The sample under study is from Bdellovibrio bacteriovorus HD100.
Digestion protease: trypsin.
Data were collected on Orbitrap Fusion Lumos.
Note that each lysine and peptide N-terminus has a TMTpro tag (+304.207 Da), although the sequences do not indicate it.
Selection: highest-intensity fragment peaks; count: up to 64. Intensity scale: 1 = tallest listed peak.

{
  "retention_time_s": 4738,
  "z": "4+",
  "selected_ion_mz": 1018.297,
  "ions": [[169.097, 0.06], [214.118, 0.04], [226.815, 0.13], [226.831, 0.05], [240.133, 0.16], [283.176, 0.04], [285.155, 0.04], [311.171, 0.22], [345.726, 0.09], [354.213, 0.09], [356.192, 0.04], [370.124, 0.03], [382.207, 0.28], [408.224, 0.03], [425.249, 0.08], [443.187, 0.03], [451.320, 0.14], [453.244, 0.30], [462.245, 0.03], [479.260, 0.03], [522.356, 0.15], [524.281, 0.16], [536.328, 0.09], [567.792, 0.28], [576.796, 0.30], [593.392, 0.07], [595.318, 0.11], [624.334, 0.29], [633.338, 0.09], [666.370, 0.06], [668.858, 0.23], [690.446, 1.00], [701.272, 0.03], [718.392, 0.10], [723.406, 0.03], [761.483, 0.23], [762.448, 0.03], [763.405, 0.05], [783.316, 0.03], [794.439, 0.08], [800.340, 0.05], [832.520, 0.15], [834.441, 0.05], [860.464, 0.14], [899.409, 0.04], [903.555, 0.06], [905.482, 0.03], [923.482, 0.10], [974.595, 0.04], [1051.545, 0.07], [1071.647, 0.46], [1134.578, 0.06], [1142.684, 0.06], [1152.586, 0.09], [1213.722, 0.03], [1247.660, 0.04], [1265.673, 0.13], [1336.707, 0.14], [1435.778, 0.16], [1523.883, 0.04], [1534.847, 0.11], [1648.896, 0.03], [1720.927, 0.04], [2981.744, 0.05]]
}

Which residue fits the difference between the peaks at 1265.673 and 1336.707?
The residue matching the gap of 71.034 is alanine (A), residue mass 71.037.

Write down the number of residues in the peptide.
The peptide is 37 residues long.

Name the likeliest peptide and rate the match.
M[Oxidation]ITGAEQTIAVVNAQEEEVAAAPAAAAAPAAAAPAAK, probability 0.99

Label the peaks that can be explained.
- 169.097: AP internal
- 214.118: VN internal
- 240.133: AAP internal
- 285.155: VNA internal
- 311.171: AAAP internal
- 345.726: y4 2+
- 382.207: PAAAA internal
- 443.187: NAQE internal
- 451.320: y1
- 453.244: PAAAAA internal
- 479.260: PAAAAP internal
- 522.356: y2
- 536.328: y9 2+
- 593.392: y3
- 690.446: y4
- 723.406: b4
- 761.483: y5
- 762.448: y15 2+
- 794.439: b5
- 832.520: y6
- 903.555: y7
- 905.482: y36 4+
- 923.482: b6
- 974.595: y8
- 1051.545: b7
- 1071.647: y9
- 1134.578: b8-H2O
- 1142.684: y10
- 1152.586: b8
- 1213.722: y11
- 1247.660: b9-H2O
- 1265.673: b9
- 1336.707: b10
- 1435.778: b11
- 1523.883: y15
- 1534.847: b12
- 1648.896: b13